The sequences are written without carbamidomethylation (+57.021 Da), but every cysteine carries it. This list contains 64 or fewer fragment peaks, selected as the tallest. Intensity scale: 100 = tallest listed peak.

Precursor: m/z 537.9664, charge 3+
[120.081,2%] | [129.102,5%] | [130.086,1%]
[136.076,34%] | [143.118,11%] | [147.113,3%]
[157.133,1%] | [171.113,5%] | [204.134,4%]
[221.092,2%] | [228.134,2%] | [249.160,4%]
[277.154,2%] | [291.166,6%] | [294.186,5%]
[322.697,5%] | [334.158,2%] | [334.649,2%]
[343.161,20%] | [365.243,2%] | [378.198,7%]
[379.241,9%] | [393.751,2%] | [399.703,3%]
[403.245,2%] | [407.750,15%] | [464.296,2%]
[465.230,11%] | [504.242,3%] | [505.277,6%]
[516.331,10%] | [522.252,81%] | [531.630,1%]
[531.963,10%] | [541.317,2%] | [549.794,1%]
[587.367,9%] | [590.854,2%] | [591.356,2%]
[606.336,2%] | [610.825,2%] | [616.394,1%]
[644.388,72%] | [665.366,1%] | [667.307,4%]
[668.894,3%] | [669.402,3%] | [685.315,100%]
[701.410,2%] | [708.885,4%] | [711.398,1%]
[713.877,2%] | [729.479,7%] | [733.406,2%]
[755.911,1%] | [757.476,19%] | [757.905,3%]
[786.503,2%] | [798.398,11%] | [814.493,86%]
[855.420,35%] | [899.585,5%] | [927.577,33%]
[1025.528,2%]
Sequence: RVFIAGLGLYGSSSGK [0.99]
PTMs: none; Error: -0.4 ppm; Cleavages seen: 13 of 15; Neutral mass: 1610.877 Da; Residues the ladder does not order: R1-F3
Peaks accounted for: 147.113 = y1; 204.134 = y2; 291.166 = y3; 378.198 = y4; 465.230 = y5; 522.252 = y6; 685.315 = y7; 343.161 = y7^2; 798.398 = y8; 399.703 = y8^2; 855.420 = y9; 1025.528 = y11; 403.245 = b3; 516.331 = b4; 587.367 = b5; 294.186 = b5^2; 644.388 = b6; 322.697 = b6^2; 757.476 = b7; 379.241 = b7^2; 814.493 = b8; 407.750 = b8^2; 927.577 = b9; 464.296 = b9^2; 129.102 = y1-18; 130.086 = y1-17; 504.242 = y6-18; 667.307 = y7-18; 334.158 = y7-18^2; 334.649 = y7-17^2; 120.081 = b2-17^2; 616.394 = a6; 729.479 = a7; 786.503 = a8; 899.585 = a9; 531.963 = prec-18^3; 143.118 = int. GL-28; 171.113 = int. GL; 221.092 = int. YG; 228.134 = int. GLG; 249.160 = int. LY-28; 277.154 = int. LY; 136.076 = imm Y

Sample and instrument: Experimental condition: run type: standard. Fragmentation mode: HCD. These are synthetic peptides, not a digest.